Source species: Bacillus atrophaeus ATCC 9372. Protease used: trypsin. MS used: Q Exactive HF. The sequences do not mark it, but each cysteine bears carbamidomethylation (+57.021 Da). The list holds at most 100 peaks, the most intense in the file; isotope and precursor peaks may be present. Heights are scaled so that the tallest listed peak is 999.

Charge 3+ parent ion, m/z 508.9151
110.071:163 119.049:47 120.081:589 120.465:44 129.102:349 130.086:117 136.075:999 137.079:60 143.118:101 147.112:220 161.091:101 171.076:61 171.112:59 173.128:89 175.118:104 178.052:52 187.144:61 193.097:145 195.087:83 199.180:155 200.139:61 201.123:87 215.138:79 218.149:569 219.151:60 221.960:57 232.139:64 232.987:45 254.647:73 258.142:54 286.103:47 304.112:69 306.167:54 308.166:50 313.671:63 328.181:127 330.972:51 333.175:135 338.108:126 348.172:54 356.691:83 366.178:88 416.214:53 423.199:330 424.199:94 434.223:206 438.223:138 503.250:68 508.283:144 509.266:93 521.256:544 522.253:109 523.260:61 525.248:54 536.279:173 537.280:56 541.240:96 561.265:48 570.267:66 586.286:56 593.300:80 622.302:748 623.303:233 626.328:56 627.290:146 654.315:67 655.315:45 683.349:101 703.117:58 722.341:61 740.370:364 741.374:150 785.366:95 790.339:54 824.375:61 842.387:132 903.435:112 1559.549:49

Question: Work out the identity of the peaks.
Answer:
136.075: immonium Y
622.302: y6
120.081: immonium F
218.149: y2
521.256: y5
740.370: b7
129.102: y1-18
423.199: b4
623.303: y6 isotope
147.112: y1
434.223: y4
536.279: b5
110.071: immonium H
741.374: b7 isotope
508.283: a5
333.175: y3
842.387: y8
130.086: y1-17
903.435: b8
143.118: internal GI-28
683.349: b6
785.366: y7
424.199: b4 isotope
366.178: b3
201.123: a2
195.087: internal HG
304.112: internal STD
503.250: y5-18
200.139: y2-18
824.375: y8-18
219.151: y2 isotope
137.079: immonium Y isotope
171.112: internal GI
537.280: b5 isotope
416.214: y4-18
286.103: internal STD-18

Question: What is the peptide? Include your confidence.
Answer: LDHGIFGYTSTDAK (confidence 99%)

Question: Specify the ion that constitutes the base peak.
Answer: At m/z 136.075 the ion is immonium Y, which denotes the immonium ion of tyrosine.

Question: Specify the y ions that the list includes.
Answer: y1, y2, y3, y4, y5, y6, y7 and y8.